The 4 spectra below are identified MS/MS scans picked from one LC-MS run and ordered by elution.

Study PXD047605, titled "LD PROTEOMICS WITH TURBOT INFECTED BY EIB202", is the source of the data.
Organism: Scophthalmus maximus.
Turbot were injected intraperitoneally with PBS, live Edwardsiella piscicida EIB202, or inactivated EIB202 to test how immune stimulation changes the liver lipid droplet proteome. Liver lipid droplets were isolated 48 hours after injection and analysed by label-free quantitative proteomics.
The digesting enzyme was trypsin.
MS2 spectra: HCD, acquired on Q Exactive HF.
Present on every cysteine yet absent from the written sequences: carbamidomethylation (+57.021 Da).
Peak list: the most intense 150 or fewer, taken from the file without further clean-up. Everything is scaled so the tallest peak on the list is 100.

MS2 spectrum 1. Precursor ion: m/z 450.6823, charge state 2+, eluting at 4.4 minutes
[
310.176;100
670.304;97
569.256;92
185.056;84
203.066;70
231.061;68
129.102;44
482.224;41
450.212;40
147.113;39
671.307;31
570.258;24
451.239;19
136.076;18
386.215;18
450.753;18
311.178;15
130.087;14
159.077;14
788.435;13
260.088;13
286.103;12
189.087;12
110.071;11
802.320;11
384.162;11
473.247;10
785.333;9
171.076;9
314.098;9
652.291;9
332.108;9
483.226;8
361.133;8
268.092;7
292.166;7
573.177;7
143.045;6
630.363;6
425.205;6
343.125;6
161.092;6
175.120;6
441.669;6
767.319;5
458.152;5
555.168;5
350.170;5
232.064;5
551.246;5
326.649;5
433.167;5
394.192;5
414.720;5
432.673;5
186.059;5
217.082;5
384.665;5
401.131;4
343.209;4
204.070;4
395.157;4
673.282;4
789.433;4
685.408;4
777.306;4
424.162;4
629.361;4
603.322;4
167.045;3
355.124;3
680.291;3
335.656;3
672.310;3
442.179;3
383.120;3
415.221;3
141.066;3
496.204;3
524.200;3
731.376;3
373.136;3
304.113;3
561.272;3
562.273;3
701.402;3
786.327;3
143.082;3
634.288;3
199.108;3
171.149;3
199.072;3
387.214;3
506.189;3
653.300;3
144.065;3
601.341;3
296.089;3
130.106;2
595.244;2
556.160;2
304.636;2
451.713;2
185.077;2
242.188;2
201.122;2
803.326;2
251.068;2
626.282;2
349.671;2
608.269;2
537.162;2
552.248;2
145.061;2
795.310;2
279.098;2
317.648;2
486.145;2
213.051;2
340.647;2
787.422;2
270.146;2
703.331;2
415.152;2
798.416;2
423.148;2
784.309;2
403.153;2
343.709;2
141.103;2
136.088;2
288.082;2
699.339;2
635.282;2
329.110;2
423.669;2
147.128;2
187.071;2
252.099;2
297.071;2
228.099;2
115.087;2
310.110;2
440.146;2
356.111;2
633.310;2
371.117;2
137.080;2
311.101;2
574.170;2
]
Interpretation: DDTSGDYK
Confidence: 0.99
Modifications: none
Peak labels:
- 129.102: y1-H2O
- 130.087: y1-NH3
- 130.106: y1-H2O iso1
- 136.076: imm(Y)
- 137.080: imm(Y) iso1
- 145.061: internal SG
- 147.113: y1
- 161.092: internal TS-CO
- 171.076: internal TS-H2O
- 189.087: internal TS
- 199.072: internal DT-H2O
- 203.066: a2
- 204.070: a2 iso1
- 213.051: b2-H2O
- 217.082: internal DT
- 231.061: b2
- 232.064: b2 iso1
- 260.088: internal SGD
- 279.098: internal DY
- 292.166: y2-H2O
- 304.113: a3
- 310.176: y2
- 311.178: y2 iso1
- 314.098: b3-H2O
- 326.649: y6-H2O++
- 332.108: b3
- 335.656: y6++
- 361.133: internal DTSG
- 384.162: y7-H2O++
- 384.665: y7-H2O++ iso1
- 401.131: b4-H2O
- 423.148: internal SGDY
- 425.205: y3
- 458.152: b5-H2O
- 482.224: y4
- 483.226: y4 iso1
- 551.246: y5-H2O
- 552.248: y5-H2O iso1
- 569.256: y5
- 570.258: y5 iso1
- 573.177: b6-H2O
- 652.291: y6-H2O
- 653.300: y6-H2O iso1
- 670.304: y6
- 671.307: y6 iso1
- 672.310: y6 iso2
- 767.319: y7-H2O
- 785.333: y7

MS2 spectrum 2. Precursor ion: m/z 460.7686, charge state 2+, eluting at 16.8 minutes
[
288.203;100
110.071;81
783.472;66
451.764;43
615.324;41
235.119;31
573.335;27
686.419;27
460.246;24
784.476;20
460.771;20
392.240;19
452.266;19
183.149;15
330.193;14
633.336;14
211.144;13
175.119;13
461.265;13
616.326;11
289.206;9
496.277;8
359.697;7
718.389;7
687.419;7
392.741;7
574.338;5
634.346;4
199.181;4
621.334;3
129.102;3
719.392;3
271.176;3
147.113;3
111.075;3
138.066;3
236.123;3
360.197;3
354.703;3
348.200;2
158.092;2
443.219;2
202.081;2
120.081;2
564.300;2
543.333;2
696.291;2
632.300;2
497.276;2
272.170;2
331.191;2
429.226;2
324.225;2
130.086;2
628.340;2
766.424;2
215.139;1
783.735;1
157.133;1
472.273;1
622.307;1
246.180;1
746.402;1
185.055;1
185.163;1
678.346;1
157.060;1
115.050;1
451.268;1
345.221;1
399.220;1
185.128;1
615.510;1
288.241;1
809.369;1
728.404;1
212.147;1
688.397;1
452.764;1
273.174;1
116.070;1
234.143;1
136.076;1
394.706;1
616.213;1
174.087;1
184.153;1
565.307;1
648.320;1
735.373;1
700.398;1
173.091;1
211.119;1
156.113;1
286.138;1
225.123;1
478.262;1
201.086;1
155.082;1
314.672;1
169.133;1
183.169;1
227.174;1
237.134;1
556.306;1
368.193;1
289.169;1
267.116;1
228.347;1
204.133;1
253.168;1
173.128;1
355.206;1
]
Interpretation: HPLIGDIR
Confidence: 0.95
Modifications: none
Peak labels:
- 110.071: imm(H)
- 111.075: imm(H) iso1
- 158.092: y1-NH3
- 175.119: y1
- 183.149: internal PL-CO
- 184.153: internal PL-CO iso1
- 199.181: internal LI-CO
- 211.144: internal PL
- 212.147: internal PL iso1
- 227.174: internal LI
- 235.119: b2
- 236.123: b2 iso1
- 271.176: y2-NH3
- 286.138: internal IGD
- 288.203: y2
- 289.206: y2 iso1
- 330.193: b3-H2O
- 348.200: b3
- 392.240: y7++
- 392.741: y7++ iso1
- 399.220: internal LIGD
- 451.764: p-H2O++
- 452.266: p-H2O++ iso1
- 452.764: p-H2O++ iso2
- 460.771: p++
- 496.277: internal PLIGD
- 497.276: internal PLIGD iso1
- 556.306: y5-NH3
- 573.335: y5
- 574.338: y5 iso1
- 615.324: b6-H2O
- 616.326: b6-H2O iso1
- 633.336: b6
- 686.419: y6
- 687.419: y6 iso1
- 728.404: b7-H2O
- 783.472: y7
- 784.476: y7 iso1

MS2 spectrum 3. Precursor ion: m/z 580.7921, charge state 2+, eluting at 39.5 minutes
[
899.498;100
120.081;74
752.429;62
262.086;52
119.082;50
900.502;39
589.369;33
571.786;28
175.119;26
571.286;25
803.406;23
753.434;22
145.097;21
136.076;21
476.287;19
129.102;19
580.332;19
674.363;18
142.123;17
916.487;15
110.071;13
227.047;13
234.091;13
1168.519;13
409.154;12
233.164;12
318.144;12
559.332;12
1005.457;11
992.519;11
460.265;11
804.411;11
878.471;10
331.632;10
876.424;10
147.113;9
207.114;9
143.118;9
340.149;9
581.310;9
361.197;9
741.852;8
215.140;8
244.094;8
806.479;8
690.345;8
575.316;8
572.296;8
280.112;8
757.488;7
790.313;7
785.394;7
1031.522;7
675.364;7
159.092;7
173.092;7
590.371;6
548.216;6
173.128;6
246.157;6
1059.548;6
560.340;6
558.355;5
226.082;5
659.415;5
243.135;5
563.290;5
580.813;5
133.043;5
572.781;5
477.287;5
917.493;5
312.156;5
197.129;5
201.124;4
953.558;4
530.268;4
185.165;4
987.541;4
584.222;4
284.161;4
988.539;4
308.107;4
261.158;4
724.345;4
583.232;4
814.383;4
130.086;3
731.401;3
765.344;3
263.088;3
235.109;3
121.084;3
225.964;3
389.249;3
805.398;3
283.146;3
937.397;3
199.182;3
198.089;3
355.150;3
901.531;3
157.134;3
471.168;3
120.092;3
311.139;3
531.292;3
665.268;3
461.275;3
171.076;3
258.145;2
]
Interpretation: TCFYLSTIR
Confidence: 0.98
Modifications: only the fixed ones
Peak labels:
- 120.081: imm(F)
- 121.084: imm(F) iso1
- 133.043: imm(C(cam))
- 136.076: imm(Y)
- 173.128: internal LS-CO
- 175.119: y1
- 197.129: internal TI-H2O
- 201.124: internal LS
- 215.140: internal TI
- 234.091: a2
- 262.086: b2
- 263.088: b2 iso1
- 280.112: internal CF-CO
- 283.146: internal FY-CO
- 308.107: internal CF
- 311.139: internal FY
- 389.249: y3
- 409.154: b3
- 471.168: internal CFY
- 476.287: y4
- 477.287: y4 iso1
- 530.268: y8++
- 571.786: p-H2O++
- 589.369: y5
- 590.371: y5 iso1
- 752.429: y6
- 753.434: y6 iso1
- 899.498: y7
- 900.502: y7 iso1

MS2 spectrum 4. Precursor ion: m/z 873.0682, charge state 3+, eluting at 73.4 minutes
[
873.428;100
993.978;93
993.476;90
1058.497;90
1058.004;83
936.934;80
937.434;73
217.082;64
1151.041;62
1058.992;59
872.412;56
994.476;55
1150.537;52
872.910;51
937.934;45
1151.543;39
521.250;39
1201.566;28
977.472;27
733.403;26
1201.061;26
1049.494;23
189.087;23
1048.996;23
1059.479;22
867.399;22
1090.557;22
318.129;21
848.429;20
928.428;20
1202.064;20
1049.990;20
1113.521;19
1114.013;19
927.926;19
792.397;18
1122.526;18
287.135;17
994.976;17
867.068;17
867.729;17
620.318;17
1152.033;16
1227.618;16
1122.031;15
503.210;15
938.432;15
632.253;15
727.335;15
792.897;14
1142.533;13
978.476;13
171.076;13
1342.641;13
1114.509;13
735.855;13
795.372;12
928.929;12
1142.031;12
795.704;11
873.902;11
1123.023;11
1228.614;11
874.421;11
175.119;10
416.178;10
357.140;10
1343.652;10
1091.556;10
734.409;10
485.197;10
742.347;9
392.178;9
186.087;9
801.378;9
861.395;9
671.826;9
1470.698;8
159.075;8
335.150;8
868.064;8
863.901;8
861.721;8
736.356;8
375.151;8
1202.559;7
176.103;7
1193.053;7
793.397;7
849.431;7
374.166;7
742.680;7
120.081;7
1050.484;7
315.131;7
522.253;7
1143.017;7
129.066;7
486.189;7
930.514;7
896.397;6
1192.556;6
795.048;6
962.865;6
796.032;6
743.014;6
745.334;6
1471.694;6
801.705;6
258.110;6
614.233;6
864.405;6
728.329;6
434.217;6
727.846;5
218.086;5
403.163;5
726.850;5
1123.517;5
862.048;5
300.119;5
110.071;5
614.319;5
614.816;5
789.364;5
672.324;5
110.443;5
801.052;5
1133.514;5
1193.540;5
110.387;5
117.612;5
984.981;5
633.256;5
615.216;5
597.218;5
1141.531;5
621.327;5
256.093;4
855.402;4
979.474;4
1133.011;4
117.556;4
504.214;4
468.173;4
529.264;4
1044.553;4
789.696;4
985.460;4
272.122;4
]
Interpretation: TDTGQELECLQDHLEDLVSVCR
Confidence: 0.99
Modifications: only the fixed ones
Peak labels:
- 110.071: imm(H)
- 159.075: internal TG
- 175.119: y1
- 186.087: internal GQ
- 189.087: a2
- 217.082: b2
- 218.086: b2 iso1
- 258.110: internal QE
- 287.135: internal TGQ
- 300.119: b3-H2O
- 315.131: internal GQE
- 318.129: b3
- 335.150: y2
- 357.140: b4-H2O
- 375.151: b4
- 403.163: internal LEC
- 416.178: internal TGQE
- 434.217: y3
- 485.197: b5-H2O
- 503.210: b5
- 504.214: b5 iso1
- 521.250: y4
- 522.253: y4 iso1
- 620.318: y5
- 621.327: y5 iso1
- 632.253: b6
- 633.256: b6 iso1
- 671.826: y11++
- 672.324: y11++ iso1
- 726.850: y12-H2O++
- 733.403: y6
- 734.409: y6 iso1
- 735.855: y12++
- 736.356: y12++ iso1
- 745.334: b7
- 792.397: y13++
- 792.897: y13++ iso1
- 793.397: y13++ iso2
- 848.429: y7
- 849.431: y7 iso1
- 863.901: y14-NH3++
- 864.405: y14-NH3++ iso1
- 867.068: p-H2O+++
- 867.399: p-H2O+++ iso1
- 867.729: p-H2O+++ iso2
- 868.064: p-H2O+++ iso3
- 927.926: y15-H2O++
- 928.428: y15-H2O++ iso1
- 928.929: y15-H2O++ iso2
- 936.934: y15++
- 937.434: y15++ iso1
- 937.934: y15++ iso2
- 938.432: y15++ iso3
- 977.472: y8
- 978.476: y8 iso1
- 979.474: y8 iso2
- 993.476: y16++
- 993.978: y16++ iso1
- 994.476: y16++ iso2
- 994.976: y16++ iso3
- 1058.004: y17++
- 1058.497: y17++ iso1
- 1058.992: y17++ iso2
- 1090.557: y9
- 1091.556: y9 iso1
- 1113.521: y18-NH3++
- 1114.013: y18-NH3++ iso1
- 1114.509: y18-NH3++ iso2
- 1122.031: y18++
- 1122.526: y18++ iso1
- 1123.023: y18++ iso2
- 1123.517: y18++ iso3
- 1141.531: y19-H2O++
- 1142.031: b20++
- 1142.533: b20++ iso1
- 1150.537: y19++
- 1151.041: y19++ iso1
- 1151.543: y19++ iso2
- 1192.556: y20-NH3++
- 1193.053: y20-NH3++ iso1
- 1201.061: y20++
- 1201.566: y20++ iso1
- 1202.064: y20++ iso2
- 1202.559: y20++ iso3
- 1227.618: y10
- 1228.614: y10 iso1
- 1342.641: y11
- 1343.652: y11 iso1
- 1470.698: y12
- 1471.694: y12 iso1